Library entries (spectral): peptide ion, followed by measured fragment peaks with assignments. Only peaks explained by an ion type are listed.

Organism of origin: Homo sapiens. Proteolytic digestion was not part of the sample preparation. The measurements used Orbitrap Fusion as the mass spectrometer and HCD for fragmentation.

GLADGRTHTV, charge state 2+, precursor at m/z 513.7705
86.096|47 imm(L/I)
110.071|24 imm(H)
118.086|4 y1
143.117|100 a2
171.112|37 b2
219.133|13 y2
239.113|7 int(TH)
326.679|6 y6-H2O^2
335.685|4 y6^2
404.705|6 b8^2
419.711|10 y8-H2O^2
428.716|8 y8^2
455.229|15 b9^2
485.259|3 y9^2
504.763|57 precursor-H2O^2
570.298|3 b6
652.350|4 y6-H2O
670.361|19 y6
767.378|6 y7-H2O
785.385|23 y7
808.403|16 b8
838.419|6 y8-H2O
856.423|46 y8
Match probability: 0.99

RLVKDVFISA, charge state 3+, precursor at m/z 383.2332
84.081|10 imm(K-NH3)
86.096|68 imm(L/I)
90.055|46 y1
112.087|7 imm(R-NH3)
120.081|96 imm(F)
159.077|16 y2-H2O
177.087|100 y2
233.165|21 int(FI-CO)
242.198|8 a2
253.167|14 b2-NH3
261.160|7 int(FI)
270.193|15 b2
297.691|8 b5-H2O^2
306.696|11 b5^2
341.267|21 a3
356.230|13 b6^2
369.262|39 b3
377.231|24 precursor-H2O^3
429.765|44 b7^2
486.307|51 b8^2
497.357|24 b4
520.818|20 b9-H2O^2
529.823|21 b9^2
595.360|8 b5-NH3
612.384|70 b5
683.458|9 a6
711.453|16 b6
830.526|11 a7
858.521|15 b7
Match probability: 0.99